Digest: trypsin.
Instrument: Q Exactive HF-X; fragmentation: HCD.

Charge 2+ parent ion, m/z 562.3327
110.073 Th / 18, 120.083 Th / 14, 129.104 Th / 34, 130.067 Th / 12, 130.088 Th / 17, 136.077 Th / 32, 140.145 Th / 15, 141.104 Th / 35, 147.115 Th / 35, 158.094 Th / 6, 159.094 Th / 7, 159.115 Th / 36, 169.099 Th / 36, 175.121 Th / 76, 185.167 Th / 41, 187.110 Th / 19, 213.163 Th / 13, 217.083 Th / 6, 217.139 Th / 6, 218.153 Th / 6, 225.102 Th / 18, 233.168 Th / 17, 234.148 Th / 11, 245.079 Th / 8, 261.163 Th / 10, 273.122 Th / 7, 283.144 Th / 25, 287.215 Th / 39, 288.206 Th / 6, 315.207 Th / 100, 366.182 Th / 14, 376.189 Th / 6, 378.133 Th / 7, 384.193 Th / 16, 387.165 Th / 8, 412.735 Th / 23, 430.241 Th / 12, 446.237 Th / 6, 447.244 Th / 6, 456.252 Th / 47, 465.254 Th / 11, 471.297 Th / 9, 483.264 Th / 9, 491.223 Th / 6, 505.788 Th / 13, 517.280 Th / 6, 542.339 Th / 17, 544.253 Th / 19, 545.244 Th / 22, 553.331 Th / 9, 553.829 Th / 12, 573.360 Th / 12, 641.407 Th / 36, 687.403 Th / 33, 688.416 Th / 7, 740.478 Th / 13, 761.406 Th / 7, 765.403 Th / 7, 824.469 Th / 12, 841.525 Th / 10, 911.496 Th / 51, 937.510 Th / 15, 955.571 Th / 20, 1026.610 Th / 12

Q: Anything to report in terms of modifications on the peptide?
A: None.

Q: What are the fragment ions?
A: 175.121 (y1), 288.206 (y2), 573.360 (y4), 687.403 (y5), 824.469 (y6), 412.735 (y6++), 911.496 (y7), 456.252 (y7++), 505.788 (y8++), 213.163 (b2), 158.094 (y1-NH3), 447.244 (y7-H2O++), 185.167 (a2), 110.073 (H immonium), 159.094 (W immonium)

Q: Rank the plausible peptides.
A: LVSHNWVLR
Probability correct: 0.90
Lower-ranked matches: none close